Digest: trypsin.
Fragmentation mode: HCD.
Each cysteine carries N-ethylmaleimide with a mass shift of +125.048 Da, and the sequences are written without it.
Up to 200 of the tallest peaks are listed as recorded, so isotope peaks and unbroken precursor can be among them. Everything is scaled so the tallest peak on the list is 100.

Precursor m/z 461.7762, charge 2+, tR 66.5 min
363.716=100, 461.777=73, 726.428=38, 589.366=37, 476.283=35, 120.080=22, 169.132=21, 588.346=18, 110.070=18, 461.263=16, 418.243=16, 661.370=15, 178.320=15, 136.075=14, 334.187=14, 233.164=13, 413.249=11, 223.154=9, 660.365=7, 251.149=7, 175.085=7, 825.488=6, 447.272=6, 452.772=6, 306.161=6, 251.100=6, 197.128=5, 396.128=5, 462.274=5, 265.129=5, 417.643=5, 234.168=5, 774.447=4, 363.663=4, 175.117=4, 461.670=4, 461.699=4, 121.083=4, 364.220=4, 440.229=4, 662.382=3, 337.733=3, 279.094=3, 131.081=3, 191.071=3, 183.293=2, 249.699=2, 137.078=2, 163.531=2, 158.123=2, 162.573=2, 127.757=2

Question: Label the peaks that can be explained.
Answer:
y1 +R: 175.117
y4 +LTS: 476.283
y5 +I: 589.366
y6 +H: 726.428
y6²⁺: 363.716
y7 +V: 825.488
y7²⁺: 413.249
b2 +PV: 197.128
b3 +H: 334.187
b4 +I: 447.272
a2: 169.132
parent-H2O²⁺: 452.772
parent²⁺: 461.777
int(HI-CO): 223.154
int(HI): 251.149
imm. H: 110.070
y6²⁺ 13C: 364.220
parent²⁺ 13C: 462.274

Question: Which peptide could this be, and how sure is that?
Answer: PVHILTSR [98%]

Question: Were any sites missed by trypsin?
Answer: Count: 0.

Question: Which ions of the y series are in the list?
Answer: y1, y4, y5, y6 and y7.

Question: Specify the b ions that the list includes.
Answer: b2, b3 and b4.

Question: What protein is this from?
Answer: BUD22 family protein (Rt10032_c05g2256, A0A511KCY7, Rhodotorula toruloides), residues 106 to 113 (shared; other genes: 2).